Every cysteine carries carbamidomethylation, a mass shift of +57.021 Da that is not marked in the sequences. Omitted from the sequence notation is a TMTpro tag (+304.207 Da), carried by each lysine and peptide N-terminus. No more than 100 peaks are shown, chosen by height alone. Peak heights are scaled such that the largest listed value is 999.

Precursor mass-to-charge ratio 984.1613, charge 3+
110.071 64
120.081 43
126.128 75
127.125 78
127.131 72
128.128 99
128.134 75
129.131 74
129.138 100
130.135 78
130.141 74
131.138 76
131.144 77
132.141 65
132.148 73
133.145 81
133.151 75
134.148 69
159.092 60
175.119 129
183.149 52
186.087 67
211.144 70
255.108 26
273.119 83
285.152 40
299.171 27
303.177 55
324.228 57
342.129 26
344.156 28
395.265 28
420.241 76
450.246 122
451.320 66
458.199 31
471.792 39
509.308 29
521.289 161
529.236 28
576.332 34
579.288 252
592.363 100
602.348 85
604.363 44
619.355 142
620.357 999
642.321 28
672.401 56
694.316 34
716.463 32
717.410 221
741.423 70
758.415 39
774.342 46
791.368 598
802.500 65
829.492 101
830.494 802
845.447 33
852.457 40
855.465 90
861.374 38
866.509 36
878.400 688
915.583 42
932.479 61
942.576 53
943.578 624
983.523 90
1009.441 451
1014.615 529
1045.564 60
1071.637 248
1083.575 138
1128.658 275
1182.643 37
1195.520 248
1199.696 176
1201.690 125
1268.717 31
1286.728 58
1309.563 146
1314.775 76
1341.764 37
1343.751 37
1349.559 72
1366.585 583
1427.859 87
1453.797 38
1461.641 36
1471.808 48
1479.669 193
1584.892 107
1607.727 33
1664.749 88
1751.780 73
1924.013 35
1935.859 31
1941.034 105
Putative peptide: DTVPLLAGGASGQLGNWMSPDEFQR
Assignment confidence: 99%
Chemical formula: C123[13C]7H201N33[15N]2O41S; Mass error: +0.2 ppm; Bonds covered: 24 of 24; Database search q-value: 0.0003; Precursor neutral mass: 2949.462 Da
Fragment ions:
- 175.119: y1
- 303.177: y2
- 450.246: y3
- 579.288: y4
- 694.316: y5
- 791.368: y6
- 878.400: y7
- 1009.441: y8
- 1195.520: y9
- 1309.563: y10
- 1366.585: y11
- 1479.669: y12
- 1607.727: y13
- 1664.749: y14
- 1751.780: y15
- 420.241: b1
- 521.289: b2
- 620.357: b3
- 717.410: b4
- 830.494: b5
- 943.578: b6
- 1014.615: b7
- 1071.637: b8
- 1128.658: b9
- 1199.696: b10
- 1286.728: b11
- 1343.751: b12
- 1471.808: b13
- 1584.892: b14
- 774.342: y6-NH3
- 861.374: y7-NH3
- 1349.559: y11-NH3
- 602.348: b3-H2O
- 1268.717: b11-H2O
- 1453.797: b13-H2O
- 1924.013: b17-H2O
- 592.363: a3
- 802.500: a5
- 915.583: a6
- 183.149: PL-CO internal
- 186.087: GQ internal
- 211.144: PL internal
- 255.108: SGQ-H2O internal
- 273.119: SGQ internal
- 299.171: GQL internal
- 324.228: PLL internal
- 342.129: PDE internal
- 344.156: ASGQ internal
- 395.265: PLLA internal
- 509.308: PLLAGG internal
- 120.081: immonium F
- 159.092: immonium W
- 126.128: reporter ion
- 127.125: reporter ion
- 127.131: reporter ion
- 128.128: reporter ion
- 128.134: reporter ion
- 129.131: reporter ion
- 129.138: reporter ion
- 130.135: reporter ion
- 130.141: reporter ion
- 131.138: reporter ion
- 131.144: reporter ion
- 132.141: reporter ion
- 132.148: reporter ion
- 133.145: reporter ion
- 133.151: reporter ion
- 134.148: reporter ion

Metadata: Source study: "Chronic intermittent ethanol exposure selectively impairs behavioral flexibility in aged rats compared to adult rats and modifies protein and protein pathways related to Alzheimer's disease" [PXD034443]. The sample was obtained from Rattus norvegicus. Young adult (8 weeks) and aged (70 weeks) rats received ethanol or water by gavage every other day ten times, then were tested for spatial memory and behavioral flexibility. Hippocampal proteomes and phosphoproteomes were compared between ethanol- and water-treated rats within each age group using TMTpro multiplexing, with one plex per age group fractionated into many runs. Sample conditions: material: hippocampus; time: young adult (8 weeks old at start); tmt mix: ethanol gavage and water gavage rats; fraction: 4. For digestion, trypsin was used. Tandem mass spectra were obtained on Q Exactive HF.